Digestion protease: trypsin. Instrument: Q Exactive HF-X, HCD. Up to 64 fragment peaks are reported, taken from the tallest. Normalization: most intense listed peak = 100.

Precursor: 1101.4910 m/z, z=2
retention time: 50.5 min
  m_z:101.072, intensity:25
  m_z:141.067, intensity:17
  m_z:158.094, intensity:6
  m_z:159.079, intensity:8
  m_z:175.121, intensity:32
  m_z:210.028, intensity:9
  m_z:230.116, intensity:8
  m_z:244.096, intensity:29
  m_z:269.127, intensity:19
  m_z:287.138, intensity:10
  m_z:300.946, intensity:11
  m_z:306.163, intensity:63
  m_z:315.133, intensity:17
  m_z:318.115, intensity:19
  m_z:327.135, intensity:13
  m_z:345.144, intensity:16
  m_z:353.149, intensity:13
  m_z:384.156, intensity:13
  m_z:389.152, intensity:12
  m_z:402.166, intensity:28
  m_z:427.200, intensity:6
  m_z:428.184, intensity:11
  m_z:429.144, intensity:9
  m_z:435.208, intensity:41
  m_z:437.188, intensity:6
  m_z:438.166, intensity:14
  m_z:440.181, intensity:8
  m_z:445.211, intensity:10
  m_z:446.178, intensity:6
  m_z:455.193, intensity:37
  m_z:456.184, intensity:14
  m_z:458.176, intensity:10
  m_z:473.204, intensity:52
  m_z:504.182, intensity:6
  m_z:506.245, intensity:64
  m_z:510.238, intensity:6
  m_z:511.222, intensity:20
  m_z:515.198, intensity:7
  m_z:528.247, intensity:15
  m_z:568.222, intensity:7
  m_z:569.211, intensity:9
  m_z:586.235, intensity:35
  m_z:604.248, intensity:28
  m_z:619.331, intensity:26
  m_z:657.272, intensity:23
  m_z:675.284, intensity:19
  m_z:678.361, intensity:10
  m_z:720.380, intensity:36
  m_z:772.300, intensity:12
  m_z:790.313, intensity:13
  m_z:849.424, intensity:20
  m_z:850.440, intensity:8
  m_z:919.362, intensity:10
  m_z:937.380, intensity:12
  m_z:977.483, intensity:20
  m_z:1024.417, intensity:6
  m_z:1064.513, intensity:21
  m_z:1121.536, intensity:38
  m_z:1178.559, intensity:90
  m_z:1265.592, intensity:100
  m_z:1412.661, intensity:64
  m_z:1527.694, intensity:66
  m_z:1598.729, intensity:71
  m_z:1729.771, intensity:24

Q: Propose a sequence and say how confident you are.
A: GTQDAMADFSGGSQETLAEMR
How sure: 0.99

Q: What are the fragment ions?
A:
101.072	Imm-Q
141.067	b2-H2O
158.094	y1-NH3
159.079	b2
175.121	y1
230.116	TQ internal
244.096	QD internal
269.127	b3-H2O
287.138	b3
306.163	y2
315.133	QDA internal
318.115	DAM internal
327.135	TQD-H2O internal
345.144	TQD internal
384.156	b4-H2O
389.152	DAMA internal
402.166	b4
435.208	y3
445.211	a5
446.178	QDAM internal
455.193	b5-H2O
473.204	b5
506.245	y4
586.235	b6-H2O
604.248	b6
619.331	y5
657.272	b7-H2O
675.284	b7
720.380	y6
772.300	b8-H2O
790.313	b8
849.424	y7
937.380	b9
977.483	y8
1024.417	b10
1064.513	y9
1121.536	y10
1178.559	y11
1265.592	y12
1412.661	y13
1527.694	y14
1598.729	y15
1729.771	y16

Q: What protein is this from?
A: Multidrug resistance ABC transporter ATP-binding and permease protein (KII88_04675, A0AB35FYR6, Leuconostoc gelidum), residues 206 to 226; it is shared, with other genes numbering 1.

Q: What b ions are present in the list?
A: b2, b3, b4, b5, b6, b7, b8, b9 and b10.

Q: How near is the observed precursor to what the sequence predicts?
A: From the calculated m/z, 1101.4755, an error of +14.0 ppm follows.